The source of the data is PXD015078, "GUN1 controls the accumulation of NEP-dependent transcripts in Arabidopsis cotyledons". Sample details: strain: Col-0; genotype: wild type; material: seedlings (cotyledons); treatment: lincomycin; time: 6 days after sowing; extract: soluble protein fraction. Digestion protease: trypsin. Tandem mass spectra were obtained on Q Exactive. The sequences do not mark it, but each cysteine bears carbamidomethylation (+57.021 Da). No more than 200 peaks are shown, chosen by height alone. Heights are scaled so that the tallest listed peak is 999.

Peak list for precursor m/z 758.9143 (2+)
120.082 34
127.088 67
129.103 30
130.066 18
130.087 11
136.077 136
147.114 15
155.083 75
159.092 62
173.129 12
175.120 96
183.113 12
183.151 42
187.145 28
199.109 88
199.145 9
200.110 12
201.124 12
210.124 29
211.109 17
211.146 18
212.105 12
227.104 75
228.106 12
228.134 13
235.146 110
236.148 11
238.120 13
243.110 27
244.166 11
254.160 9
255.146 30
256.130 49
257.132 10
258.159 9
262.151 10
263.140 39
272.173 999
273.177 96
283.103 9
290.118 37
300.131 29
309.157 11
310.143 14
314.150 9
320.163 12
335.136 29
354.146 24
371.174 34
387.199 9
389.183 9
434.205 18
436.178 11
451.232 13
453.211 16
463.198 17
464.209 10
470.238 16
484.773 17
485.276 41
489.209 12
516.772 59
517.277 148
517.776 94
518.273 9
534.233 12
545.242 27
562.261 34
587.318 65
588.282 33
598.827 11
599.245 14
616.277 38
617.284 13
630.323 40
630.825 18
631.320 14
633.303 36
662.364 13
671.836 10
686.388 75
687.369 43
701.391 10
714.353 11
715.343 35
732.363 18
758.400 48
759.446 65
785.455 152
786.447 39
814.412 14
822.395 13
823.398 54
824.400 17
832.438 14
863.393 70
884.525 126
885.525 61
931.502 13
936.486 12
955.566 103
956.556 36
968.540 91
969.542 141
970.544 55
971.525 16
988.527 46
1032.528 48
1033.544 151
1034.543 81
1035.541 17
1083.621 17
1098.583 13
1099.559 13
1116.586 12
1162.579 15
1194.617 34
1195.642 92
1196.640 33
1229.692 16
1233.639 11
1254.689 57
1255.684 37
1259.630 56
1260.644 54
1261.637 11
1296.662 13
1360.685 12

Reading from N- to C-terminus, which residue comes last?
R, that is, arginine.

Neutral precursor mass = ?
1515.814 Da, obtained as 2 × (m/z − 1.00728).

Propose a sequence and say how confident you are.
VYGNQAVVVSIDPR
Assignment confidence: 0.99
Runners-up: nothing close

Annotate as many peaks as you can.
136.077: Y immonium
173.129: int(SI-CO)
175.120: y1
183.113: int(SI-H2O)
199.145: int(VV)
201.124: int(SI)
235.146: a2
236.148: a2 13C
243.110: int(NQ)
255.146: y2-NH3
263.140: b2
272.173: y2
273.177: y2 13C
300.131: int(GNQ)
314.150: int(NQA)
320.163: b3
335.136: int(YGN)
387.199: y3
434.205: b4
463.198: int(YGNQ)
545.242: b5-NH3
562.261: b5
587.318: y5
616.277: b6-NH3
617.284: b6-NH3 13C
633.303: b6
686.388: y6
714.353: b7-H2O
715.343: b7-NH3
785.455: y7
814.412: b8-NH3
884.525: y8
885.525: y8 13C
955.566: y9
1083.621: y10
1254.689: y12
1255.684: y12 13C

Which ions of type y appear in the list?
y1, y2, y3, y5, y6, y7, y8, y9, y10 and y12.

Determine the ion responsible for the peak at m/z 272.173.
Ion: y2. m/z: 272.173. Corresponds to the last 2 residues (PR), charge 1+.

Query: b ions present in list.
b2, b3, b4, b5 and b6.